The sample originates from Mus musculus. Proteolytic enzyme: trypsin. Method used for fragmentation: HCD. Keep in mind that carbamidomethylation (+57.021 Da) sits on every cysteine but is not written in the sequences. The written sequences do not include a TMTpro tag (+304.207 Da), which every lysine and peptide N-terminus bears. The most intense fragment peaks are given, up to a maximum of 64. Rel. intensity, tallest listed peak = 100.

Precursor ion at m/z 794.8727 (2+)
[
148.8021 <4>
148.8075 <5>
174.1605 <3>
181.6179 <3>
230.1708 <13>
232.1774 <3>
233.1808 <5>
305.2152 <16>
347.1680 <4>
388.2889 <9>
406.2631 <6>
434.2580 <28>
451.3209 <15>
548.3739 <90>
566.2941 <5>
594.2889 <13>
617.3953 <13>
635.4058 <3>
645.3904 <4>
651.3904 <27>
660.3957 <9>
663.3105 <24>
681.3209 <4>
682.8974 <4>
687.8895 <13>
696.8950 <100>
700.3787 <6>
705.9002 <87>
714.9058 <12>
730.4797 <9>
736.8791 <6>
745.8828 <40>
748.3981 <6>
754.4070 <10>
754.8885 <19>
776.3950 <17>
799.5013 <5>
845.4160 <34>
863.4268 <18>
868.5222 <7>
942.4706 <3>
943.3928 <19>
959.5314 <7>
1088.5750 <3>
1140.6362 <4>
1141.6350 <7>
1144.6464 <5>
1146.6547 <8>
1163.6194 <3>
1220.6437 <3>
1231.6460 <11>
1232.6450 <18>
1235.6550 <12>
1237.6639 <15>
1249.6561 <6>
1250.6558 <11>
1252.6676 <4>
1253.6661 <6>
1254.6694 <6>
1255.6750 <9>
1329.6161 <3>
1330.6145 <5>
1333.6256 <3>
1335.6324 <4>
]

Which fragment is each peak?
451.32 = y1 +K, 548.37 = y2 +P, 434.26 = b1 +E, 594.29 = b2 +C, 617.40 = y3-98, 730.48 = y4-98, 663.31 = b3-98, 776.40 = b4-98, 943.39 = b5-98, 406.26 = a1, 566.29 = a2, 745.88 = precursor-98^2, 305.22 = intact tag

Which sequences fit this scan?
ECS(ph)LS(ph)PK
Confidence in the match: 0.99

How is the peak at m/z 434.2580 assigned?
Ion: b1. m/z: 434.2580. Corresponds to the first residue (E), charge 1+.

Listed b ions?
b1 and b2.

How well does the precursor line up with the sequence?
The m/z should be 794.8706 in theory, so the error is +2.7 ppm.

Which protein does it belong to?
Dematin (Dmtn, Q9WV69), residues 83 to 89.